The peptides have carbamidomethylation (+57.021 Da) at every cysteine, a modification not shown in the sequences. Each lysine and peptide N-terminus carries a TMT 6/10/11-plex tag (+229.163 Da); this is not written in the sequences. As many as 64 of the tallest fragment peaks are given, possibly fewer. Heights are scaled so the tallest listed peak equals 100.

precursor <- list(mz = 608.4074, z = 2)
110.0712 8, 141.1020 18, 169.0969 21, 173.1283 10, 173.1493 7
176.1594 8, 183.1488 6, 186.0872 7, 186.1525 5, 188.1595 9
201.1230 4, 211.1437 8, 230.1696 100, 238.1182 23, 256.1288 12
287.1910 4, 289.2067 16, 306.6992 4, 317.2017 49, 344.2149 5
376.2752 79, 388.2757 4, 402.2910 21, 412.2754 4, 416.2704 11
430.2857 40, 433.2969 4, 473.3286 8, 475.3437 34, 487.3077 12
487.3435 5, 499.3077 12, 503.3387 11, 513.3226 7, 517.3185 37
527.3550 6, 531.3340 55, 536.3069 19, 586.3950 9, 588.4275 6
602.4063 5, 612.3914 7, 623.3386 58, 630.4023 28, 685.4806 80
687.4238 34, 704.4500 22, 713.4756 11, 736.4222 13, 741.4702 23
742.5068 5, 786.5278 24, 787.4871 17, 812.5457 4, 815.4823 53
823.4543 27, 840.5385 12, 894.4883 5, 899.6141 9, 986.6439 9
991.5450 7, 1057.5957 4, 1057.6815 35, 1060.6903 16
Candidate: SITPIVK
How sure: near certain
Calculated mass: 1214.8004 Da
Matched intensity: 48%
Source protein: Eukaryotic initiation factor 4A-III (CG7483, Q9VHS8)
Order taken from the database: none
Fragment assignments:
110.0712 8 ?, 141.1020 18 ?, 169.0969 21 ?, 173.1283 10 ?, 173.1493 7 ?
176.1594 8 ?, 183.1488 6 ?, 186.0872 7 ?, 186.1525 5 ?, 188.1595 9 ?
201.1230 4 ?, 211.1437 8 ?, 230.1696 100 cleaved tag, 238.1182 23 ?, 256.1288 12 ?
287.1910 4 ?, 289.2067 16 a1+, 306.6992 4 ?, 317.2017 49 b1+, 344.2149 5 ?
376.2752 79 y1+, 388.2757 4 ?, 402.2910 21 a2+, 412.2754 4 b2-H2O+, 416.2704 11 ?
430.2857 40 b2+, 433.2969 4 ?, 473.3286 8 ?, 475.3437 34 y2+, 487.3077 12 ?
487.3435 5 ?, 499.3077 12 ?, 503.3387 11 a3+, 513.3226 7 b3-H2O+, 517.3185 37 ?
527.3550 6 ?, 531.3340 55 b3+, 536.3069 19 ?, 586.3950 9 ?, 588.4275 6 y3+
602.4063 5 ?, 612.3914 7 ?, 623.3386 58 ?, 630.4023 28 ?, 685.4806 80 y4+
687.4238 34 ?, 704.4500 22 ?, 713.4756 11 a5+, 736.4222 13 ?, 741.4702 23 b5+
742.5068 5 ?, 786.5278 24 y5+, 787.4871 17 ?, 812.5457 4 a6+, 815.4823 53 ?
823.4543 27 ?, 840.5385 12 b6+, 894.4883 5 ?, 899.6141 9 y6+, 986.6439 9 ?
991.5450 7 ?, 1057.5957 4 ?, 1057.6815 35 ?, 1060.6903 16 ?

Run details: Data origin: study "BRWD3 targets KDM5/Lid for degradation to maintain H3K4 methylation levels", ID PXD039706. Species: Drosophila melanogaster. Recorded for this sample: material: embryos; time: 18-24 h after egg laying; extract: anti-HA immunoprecipitation; mixed conditions: BRWD3-HA IP and Oregon-R control IP, 3 replicates each. Digested with trypsin. For these measurements the instrument was Orbitrap Fusion and fragmentation was done by HCD.